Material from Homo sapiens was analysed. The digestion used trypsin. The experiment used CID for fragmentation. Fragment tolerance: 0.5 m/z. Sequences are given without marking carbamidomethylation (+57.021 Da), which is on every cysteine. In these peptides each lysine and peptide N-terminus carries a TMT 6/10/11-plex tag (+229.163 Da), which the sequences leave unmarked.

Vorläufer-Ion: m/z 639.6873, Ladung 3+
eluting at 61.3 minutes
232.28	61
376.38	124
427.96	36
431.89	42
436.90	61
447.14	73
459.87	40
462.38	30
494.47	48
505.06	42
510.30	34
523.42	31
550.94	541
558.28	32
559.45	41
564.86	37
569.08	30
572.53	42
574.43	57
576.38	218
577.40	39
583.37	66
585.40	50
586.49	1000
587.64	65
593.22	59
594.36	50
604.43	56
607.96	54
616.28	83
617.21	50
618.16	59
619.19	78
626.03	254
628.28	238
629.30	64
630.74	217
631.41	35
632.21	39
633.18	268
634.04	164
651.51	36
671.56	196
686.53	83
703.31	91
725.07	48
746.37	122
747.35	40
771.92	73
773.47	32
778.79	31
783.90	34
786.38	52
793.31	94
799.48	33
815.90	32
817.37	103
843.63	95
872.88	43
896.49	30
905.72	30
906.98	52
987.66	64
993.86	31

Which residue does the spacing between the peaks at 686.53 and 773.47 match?
The gap equals 86.94 and corresponds to serine (S), which has a residue mass of 87.03.

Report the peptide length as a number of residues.
16 residues long.

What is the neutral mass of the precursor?
Neutral mass: 1916.040 Da; formula: (m/z − 1.00728) × 3.

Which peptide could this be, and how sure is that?
IEITSVDLALGNETGR, 99%

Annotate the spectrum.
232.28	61 [y2]
376.38	124 [?]
427.96	36 [?]
431.89	42 [?]
436.90	61 [?]
447.14	73 [?]
459.87	40 [?]
462.38	30 [y4]
494.47	48 [?]
505.06	42 [?]
510.30	34 [?]
523.42	31 [y10++]
550.94	541 [b8++]
558.28	32 [y5-H2O]
559.45	41 [?]
564.86	37 [?]
569.08	30 [?]
572.53	42 [?]
574.43	57 [?]
576.38	218 [y5]
577.40	39 [?]
583.37	66 [?]
585.40	50 [b3]
586.49	1000 [b9++]
587.64	65 [?]
593.22	59 [?]
594.36	50 [?]
604.43	56 [?]
607.96	54 [?]
616.28	83 [y12++ or y6-NH3]
617.21	50 [?]
618.16	59 [?]
619.19	78 [?]
626.03	254 [?]
628.28	238 [?]
629.30	64 [?]
630.74	217 [?]
631.41	35 [?]
632.21	39 [?]
633.18	268 [y6]
634.04	164 [?]
651.51	36 [?]
671.56	196 [b11++]
686.53	83 [b4]
703.31	91 [?]
725.07	48 [?]
746.37	122 [y7]
747.35	40 [y7 iso1]
771.92	73 [?]
773.47	32 [b5]
778.79	31 [?]
783.90	34 [?]
786.38	52 [?]
793.31	94 [b13++]
799.48	33 [?]
815.90	32 [?]
817.37	103 [y8]
843.63	95 [b14++]
872.88	43 [?]
896.49	30 [?]
905.72	30 [?]
906.98	52 [?]
987.66	64 [b7]
993.86	31 [?]

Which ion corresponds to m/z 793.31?
The signal at m/z 793.31 is annotated b13++: the first 13 residues (IEITSVDLALGNE), charge 2+.

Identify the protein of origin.
Trafficking protein particle complex subunit 11 (TRAPPC11, Q7Z392), residues 682 to 697.